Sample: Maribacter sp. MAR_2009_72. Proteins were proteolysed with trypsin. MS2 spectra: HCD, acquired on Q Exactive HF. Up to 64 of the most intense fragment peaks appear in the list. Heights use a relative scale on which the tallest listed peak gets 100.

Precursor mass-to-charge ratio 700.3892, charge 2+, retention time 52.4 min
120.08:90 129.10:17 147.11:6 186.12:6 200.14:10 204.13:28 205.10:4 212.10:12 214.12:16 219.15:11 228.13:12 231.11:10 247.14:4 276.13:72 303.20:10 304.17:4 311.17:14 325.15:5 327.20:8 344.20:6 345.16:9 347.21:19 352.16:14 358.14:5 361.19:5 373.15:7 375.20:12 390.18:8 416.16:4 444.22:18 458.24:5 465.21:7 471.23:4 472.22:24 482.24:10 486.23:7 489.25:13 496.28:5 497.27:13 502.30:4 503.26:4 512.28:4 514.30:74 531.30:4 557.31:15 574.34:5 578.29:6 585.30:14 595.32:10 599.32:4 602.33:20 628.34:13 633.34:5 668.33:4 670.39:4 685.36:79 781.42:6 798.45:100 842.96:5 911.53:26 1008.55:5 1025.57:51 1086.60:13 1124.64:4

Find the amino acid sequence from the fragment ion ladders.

The precursor ion (m/z 700.3892, charge 2+) has a neutral mass of 1398.764 Da.

y ladder, read from the C-terminal end, beginning with water plus a proton (19.018):
y1 147.11: +128.09 = K
y2 204.13: +57.02 = G
y3 303.20: +99.07 = V
y5 514.30: +211.10 = tentatively N + P, order unknown
y6 628.34: +114.04 = N
y7 685.36: +57.02 = G
y8 798.45: +113.09 = L/I
y9 911.53: +113.08 = L/I
y10 1025.57: +114.04 = N
y11 1124.64: +99.07 = V
Delta mass, final y ion to intact peptide (MH+): 275.13 = tentatively F + Q, or K + M(+15.99), order unknown

b series | from N-terminus | start H+ (1.007):
b 276.13: +275.12 = tentatively F + Q, or K + M(+15.99), order unknown
b 375.20: +99.07 = V
b 489.25: +114.05 = N
b 602.33: +113.08 = L/I

Partial sequence: <275.12>VNLLGN<211.10>VGK. Each L may be isoleucine.

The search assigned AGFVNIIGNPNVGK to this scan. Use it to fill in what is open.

The gap of 275.12 is AGF, calculated 275.127.
The gap of 211.10 is PN, calculated 211.096.
Total: 1398.762 Da calculated, 1398.764 Da from the precursor.

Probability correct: 99%
Labelled peaks: 120.08 F immonium; 129.10 y_1-H2O; 147.11 y_1; 186.12 y_2-H2O; 200.14 NI-CO internal; 204.13 y_2; 205.10 GF internal; 212.10 NP internal; 214.12 VN internal; 219.15 FV-CO internal; 228.13 NI internal; 247.14 FV internal; 276.13 b_3; 303.20 y_3; 304.17 GFV internal; 311.17 PNV internal; 327.20 VNI internal; 347.21 a_4; 361.19 FVN internal; 375.20 b_4; 472.22 b_5-NH3; 489.25 b_5; 497.27 y_5-NH3; 514.30 y_5; 574.34 a_6; 585.30 b_6-NH3; 602.33 b_6; 628.34 y_6; 668.33 y_7-NH3; 685.36 y_7; 781.42 y_8-NH3; 798.45 y_8; 911.53 y_9; 1008.55 y_10-NH3; 1025.57 y_10; 1124.64 y_11